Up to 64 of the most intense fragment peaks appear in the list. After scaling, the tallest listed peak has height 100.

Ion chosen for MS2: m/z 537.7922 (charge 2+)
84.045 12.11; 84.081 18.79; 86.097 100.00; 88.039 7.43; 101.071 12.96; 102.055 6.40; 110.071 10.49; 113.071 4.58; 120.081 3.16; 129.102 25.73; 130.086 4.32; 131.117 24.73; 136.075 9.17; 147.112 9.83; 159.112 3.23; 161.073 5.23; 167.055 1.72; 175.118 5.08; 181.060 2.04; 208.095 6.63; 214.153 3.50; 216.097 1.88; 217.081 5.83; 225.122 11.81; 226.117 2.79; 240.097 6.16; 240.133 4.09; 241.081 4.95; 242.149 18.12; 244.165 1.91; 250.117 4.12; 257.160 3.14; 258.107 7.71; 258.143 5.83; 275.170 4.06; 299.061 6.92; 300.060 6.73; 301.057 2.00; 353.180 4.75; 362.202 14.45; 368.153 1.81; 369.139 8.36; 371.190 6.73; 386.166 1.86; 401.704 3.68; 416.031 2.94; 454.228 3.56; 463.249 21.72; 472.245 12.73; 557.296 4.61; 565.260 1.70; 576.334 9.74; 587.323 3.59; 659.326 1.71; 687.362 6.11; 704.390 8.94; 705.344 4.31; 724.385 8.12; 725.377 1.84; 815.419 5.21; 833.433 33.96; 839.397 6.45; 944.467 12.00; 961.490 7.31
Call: IQEQLTSQK
Est. probability: 99%
Calculated mass: 1073.5717 Da
Explained intensity: 70%
Bonds covered: 8 of 8
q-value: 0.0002
Protein match: RRBP1 (MEDL_53555, A0A8S3U668)
Residues whose order the peaks leave open: none
Peak assignments: immonium E-H2O = 84.05, immonium K-NH3 = 84.08, immonium L/I = 86.10, immonium Q = 101.07, immonium E = 102.06, y1-H2O = 129.10, y1-NH3 = 130.09, y1 = 147.11, a2 = 214.15, internal SQ = 216.10, b2-NH3 = 225.12, internal QE-H2O = 240.10, b2 = 242.15, y2-H2O = 257.16, internal QE = 258.11, y2-NH3 = 258.14, y2 = 275.17, b3-H2O = 353.18, y3 = 362.20, internal QEQ-H2O = 368.15, b3 = 371.19, internal QEQ = 386.17, y4 = 463.25, y8-H2O^2 = 472.25, y5 = 576.33, y6-NH3 = 687.36, y6 = 704.39, y7-H2O = 815.42, y7 = 833.43, y8-NH3 = 944.47, y8 = 961.49

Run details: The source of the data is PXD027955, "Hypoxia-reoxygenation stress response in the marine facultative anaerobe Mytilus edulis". The sample was taken from Mytilus edulis. Digestive gland mitochondria; Pro-Q Diamond phosphoprotein enrichment; short SDS-PAGE, in-gel reduction, alkylation, trypsin digestion, StageTip cleanup; nano-LC reversed phase ESI-MS/MS on Q Exactive Plus, label-free. Conditions of this sample: material: digestive gland mitochondria; extract: phosphoprotein enrichment; treatment: hypoxia-reoxygenation (10 min anoxia, 15 min reoxygenation). Proteins were subjected to digestion with trypsin.